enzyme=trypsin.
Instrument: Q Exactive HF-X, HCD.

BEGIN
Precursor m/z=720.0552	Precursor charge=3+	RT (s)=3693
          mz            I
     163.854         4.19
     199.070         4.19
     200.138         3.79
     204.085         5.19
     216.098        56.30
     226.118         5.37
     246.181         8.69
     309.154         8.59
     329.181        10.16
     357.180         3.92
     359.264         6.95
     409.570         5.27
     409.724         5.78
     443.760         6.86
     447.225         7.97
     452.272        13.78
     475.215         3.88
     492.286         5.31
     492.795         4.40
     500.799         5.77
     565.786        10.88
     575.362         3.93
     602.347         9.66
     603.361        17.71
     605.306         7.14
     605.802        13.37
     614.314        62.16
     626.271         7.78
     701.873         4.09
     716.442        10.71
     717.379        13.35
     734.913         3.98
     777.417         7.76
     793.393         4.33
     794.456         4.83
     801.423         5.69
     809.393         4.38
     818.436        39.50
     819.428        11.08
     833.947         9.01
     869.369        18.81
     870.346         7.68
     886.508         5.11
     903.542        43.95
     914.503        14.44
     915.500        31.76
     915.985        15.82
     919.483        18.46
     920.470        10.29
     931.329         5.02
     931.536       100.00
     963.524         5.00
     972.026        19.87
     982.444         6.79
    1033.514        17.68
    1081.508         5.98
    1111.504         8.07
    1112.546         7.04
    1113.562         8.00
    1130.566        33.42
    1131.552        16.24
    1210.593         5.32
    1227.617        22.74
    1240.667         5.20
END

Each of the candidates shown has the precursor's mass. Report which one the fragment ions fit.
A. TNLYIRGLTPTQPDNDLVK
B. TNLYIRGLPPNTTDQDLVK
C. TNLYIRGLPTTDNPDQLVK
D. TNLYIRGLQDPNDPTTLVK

The peptide is TNLYIRGLPPNTTDQDLVK (B). Matched fragment ions of the b and y series: 13 for A, 18 for B, 16 for C and 13 for D.

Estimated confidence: near certain
What each peak is: 199.070 [b2-NH3]; 216.098 [b2]; 246.181 [y2]; 309.154 [int(PPN)]; 329.181 [b3]; 359.264 [y3]; 409.724 [b7++]; 475.215 [b4-NH3]; 565.786 [y10++]; 602.347 [y5]; 605.306 [y11-H2O++]; 605.802 [y11-NH3++]; 614.314 [y11++]; 717.379 [y6]; 777.417 [y14++]; 801.423 [b7-NH3]; 833.947 [y15++]; 903.542 [a8]; 914.503 [b8-NH3]; 915.500 [y16++]; 919.483 [y8]; 931.536 [b8]; 963.524 [y17-NH3++]; 972.026 [y17++]; 1033.514 [y9]; 1112.546 [y10-H2O]; 1130.566 [y10]; 1210.593 [y11-NH3]; 1227.617 [y11]